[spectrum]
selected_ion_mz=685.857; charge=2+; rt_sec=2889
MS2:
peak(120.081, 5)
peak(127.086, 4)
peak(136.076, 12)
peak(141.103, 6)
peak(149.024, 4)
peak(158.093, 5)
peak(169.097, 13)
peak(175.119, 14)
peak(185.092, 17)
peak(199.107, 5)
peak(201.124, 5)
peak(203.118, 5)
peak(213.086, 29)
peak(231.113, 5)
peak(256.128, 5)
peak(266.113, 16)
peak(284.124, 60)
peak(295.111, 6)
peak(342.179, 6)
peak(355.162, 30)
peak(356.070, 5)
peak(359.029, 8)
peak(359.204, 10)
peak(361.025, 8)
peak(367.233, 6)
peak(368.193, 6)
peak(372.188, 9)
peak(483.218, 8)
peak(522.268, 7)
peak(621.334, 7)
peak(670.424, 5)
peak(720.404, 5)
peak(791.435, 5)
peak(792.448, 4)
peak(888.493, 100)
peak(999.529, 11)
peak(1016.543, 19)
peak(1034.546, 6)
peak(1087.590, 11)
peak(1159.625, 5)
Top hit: DPAAQPAVVYPSR - 99%
Modifications: none
Molecular formula: C61H95N17O19
Theoretical neutral mass: 1369.6990 Da
Explained intensity: 82%
Cleavages seen: 10 of 12
Protein match: 3-methyl-2-oxobutanoate dehydrogenase (2-methylpropanoyl-transferring) (PTSG_11618, F2TWY0)
Residues: 22-34
Precursor neutral mass: 1369.699 Da
Order taken from the database: D1-P2, P11-S12
Assigned peaks: 888.493: y8, 284.124: b3, 355.162: b4, 213.086: b2, 1016.543: y9, 185.092: a2, 266.113: b3-18, 175.119: y1, 169.097: internal-PA, 136.076: immonium Y, 1087.590: y10, 999.529: y9-17, 359.204: y3, 483.218: b5, 621.334: y5, 522.268: y4, 368.193: internal-PAAQ, 141.103: internal-PA-28, 367.233: internal-PAVV, 342.179: y3-17, 720.404: y6, 158.093: y1-17, 256.128: a3, 791.435: y7

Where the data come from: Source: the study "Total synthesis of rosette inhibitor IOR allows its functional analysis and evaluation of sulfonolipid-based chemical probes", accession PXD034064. Proteins were cut into peptides with trypsin.